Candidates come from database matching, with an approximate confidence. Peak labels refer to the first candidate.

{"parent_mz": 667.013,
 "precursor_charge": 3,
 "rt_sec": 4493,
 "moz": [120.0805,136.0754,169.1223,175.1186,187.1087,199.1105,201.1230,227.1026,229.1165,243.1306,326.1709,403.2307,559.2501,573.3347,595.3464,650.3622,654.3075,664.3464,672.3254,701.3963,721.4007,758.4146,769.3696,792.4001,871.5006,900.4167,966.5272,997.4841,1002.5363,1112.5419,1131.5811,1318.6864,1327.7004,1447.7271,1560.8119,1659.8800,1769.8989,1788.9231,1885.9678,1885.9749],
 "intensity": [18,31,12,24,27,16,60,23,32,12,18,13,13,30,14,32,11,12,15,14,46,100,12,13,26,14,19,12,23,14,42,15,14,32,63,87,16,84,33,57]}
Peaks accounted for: 175.1186 = y1; 201.1230 = a2; 229.1165 = b2; 326.1709 = PVE internal; 403.2307 = y3; 573.3347 = y5; 654.3075 = b6-H2O; 664.3464 = y12²⁺; 672.3254 = b6; 701.3963 = y6; 758.4146 = y7; 769.3696 = b7; 871.5006 = y8; 997.4841 = b9; 1002.5363 = y9; 1131.5811 = y10; 1327.7004 = y12
Top hit: DIIESNPVEMLGQGIIDR
Certainty: secure, 99%
Not ruled out: none found
Modifications: none; Calculated mass: 1998.0092 Da; Cleavages seen: 11 of 17; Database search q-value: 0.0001; Stretches of unproven order: D1-I2, I3-N6, G14-I15, I16-D17

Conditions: Proteins were subjected to digestion with trypsin.